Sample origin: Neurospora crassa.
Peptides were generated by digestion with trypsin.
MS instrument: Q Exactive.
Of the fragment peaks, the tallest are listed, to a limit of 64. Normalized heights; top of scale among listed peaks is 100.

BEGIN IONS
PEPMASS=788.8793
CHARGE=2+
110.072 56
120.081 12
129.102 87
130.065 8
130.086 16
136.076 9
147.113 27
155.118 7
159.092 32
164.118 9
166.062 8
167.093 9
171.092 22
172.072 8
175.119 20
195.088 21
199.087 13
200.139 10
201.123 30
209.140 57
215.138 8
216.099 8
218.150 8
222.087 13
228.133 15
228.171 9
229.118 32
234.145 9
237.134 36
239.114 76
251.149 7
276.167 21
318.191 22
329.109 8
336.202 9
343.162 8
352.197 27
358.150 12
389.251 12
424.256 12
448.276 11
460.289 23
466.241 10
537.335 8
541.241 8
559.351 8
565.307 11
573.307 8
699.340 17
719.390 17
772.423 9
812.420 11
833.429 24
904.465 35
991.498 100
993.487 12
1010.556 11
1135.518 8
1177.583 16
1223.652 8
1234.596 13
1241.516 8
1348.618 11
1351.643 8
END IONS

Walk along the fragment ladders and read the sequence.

Precursor m/z 788.8793 at 2+ works out to 1575.744 Da neutral mass.

y series (read from the C-terminus; start 19.018, water plus a proton):
y1 175.119: +156.101 = R
y2 276.167: +101.048 = T
y3 389.251: +113.084 = L/I
y4 460.289: +71.038 = A
y5 559.351: +99.062 = V
y6 719.390: +160.039 = C(+57.02)
y7 833.429: +114.039 = N
y8 904.465: +71.036 = A
y9 991.498: +87.033 = S
y10 1177.583: +186.085 = W
y11 1234.596: +57.013 = G
From the last y ion up to MH+: 342.16 = unidentified residues

For the b series, read from the N-terminus and start from a proton (1.007):
b2 229.118: +228.111 = tentatively D + L/I, or E + V, or M + P, order unknown
b3 343.162: +114.044 = N

These steps get as far as {228.111}NGWSANC(cam)VALTR, leaving the gaps open. Leu and Ile weigh the same, so both are written L.

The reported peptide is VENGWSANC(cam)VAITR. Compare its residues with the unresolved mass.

VE weighs 228.111, for the gap of 228.111.
The peptide's calculated mass is 1575.746 Da.

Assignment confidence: 99%
Fragment matches:
y1	175.119
y2	276.167
y3	389.251
y4	460.289
y5	559.351
y6	719.390
y7	833.429
y8	904.465
y9	991.498
y10	1177.583
y11	1234.596
b2	229.118
b3	343.162
a2	201.123
int(NGW)	358.150
imm(W)	159.092